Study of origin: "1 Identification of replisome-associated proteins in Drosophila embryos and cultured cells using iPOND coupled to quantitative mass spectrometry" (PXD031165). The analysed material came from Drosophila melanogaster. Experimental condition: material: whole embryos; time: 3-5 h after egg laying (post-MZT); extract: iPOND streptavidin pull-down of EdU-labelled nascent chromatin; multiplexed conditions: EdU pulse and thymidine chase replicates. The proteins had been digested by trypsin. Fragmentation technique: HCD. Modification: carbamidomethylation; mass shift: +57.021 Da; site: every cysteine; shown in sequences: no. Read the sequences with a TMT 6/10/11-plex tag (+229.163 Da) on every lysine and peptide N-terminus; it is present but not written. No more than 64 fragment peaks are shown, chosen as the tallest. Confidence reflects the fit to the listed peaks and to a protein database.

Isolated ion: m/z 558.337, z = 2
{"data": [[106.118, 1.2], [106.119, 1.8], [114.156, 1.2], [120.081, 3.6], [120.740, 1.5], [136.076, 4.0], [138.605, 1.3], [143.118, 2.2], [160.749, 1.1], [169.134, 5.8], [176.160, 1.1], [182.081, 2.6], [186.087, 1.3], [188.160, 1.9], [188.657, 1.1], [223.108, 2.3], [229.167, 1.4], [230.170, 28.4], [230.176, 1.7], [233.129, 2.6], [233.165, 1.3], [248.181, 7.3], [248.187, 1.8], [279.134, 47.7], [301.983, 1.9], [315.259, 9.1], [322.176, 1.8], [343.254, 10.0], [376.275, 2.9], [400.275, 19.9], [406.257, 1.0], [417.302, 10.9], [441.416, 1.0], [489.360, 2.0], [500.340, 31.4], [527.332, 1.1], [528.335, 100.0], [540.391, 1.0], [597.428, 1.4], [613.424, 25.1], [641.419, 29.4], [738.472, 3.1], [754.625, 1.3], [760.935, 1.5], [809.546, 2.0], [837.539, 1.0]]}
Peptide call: IGQIPVPY
Confidence in the match: near certain, 99%
Modified residues: only the fixed ones; Bond coverage: 7 of 7; Neutral mass: 1114.659 Da; Stretches of unproven order: none
Fragment assignments: 136.08 = Imm-Y, 182.08 = y1, 186.09 = int. GQ, 230.17 = intact tag, 279.13 = y2, 315.26 = a1, 343.25 = b1, 400.28 = b2, 500.34 = a3, 528.34 = b3, 613.42 = a4, 641.42 = b4, 738.47 = b5, 809.55 = a6, 837.54 = b6